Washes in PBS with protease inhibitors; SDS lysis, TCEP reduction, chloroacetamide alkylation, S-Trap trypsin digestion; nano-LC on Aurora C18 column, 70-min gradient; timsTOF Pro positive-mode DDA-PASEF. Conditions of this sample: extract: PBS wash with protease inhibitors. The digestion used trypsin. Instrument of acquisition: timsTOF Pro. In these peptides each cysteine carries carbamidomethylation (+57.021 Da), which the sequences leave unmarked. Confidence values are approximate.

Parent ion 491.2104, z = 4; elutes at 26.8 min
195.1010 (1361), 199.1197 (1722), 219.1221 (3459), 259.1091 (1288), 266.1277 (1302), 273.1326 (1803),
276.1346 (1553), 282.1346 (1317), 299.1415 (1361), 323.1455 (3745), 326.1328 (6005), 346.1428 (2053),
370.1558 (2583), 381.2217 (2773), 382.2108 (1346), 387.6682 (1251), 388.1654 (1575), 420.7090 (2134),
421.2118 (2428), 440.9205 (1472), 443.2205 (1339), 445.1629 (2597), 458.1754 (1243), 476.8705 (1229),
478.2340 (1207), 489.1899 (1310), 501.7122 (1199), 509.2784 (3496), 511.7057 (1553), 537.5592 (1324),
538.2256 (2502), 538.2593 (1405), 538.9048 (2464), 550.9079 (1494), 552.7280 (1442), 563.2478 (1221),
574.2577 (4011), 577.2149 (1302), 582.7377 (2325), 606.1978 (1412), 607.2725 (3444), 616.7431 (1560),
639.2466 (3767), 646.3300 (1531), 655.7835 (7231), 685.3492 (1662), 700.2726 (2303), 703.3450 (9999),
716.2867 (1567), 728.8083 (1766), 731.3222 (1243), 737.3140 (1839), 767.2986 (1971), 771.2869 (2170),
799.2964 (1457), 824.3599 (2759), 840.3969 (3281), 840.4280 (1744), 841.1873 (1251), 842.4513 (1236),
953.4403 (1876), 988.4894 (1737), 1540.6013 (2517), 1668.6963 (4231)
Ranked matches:
  YMGHYYCFHGHQFSK (99%)
Calculated mass: 1960.8137 Da
Precursor mass error: -0.6 ppm
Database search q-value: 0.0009
Observed mass: 1960.812 Da
Ion assignments: {"y4+": 509.2784, "y5+": 646.3300, "y6+": 703.3450, "y7+": 840.3969, "y7++": 420.7090, "y9++": 574.2577, "y10++": 655.7835, "y11++": 737.3140, "b4+": 489.1899, "y6-H2O+": 685.3492, "y11-NH3++": 728.8083, "internal GHQ": 323.1455, "internal CFH": 445.1629}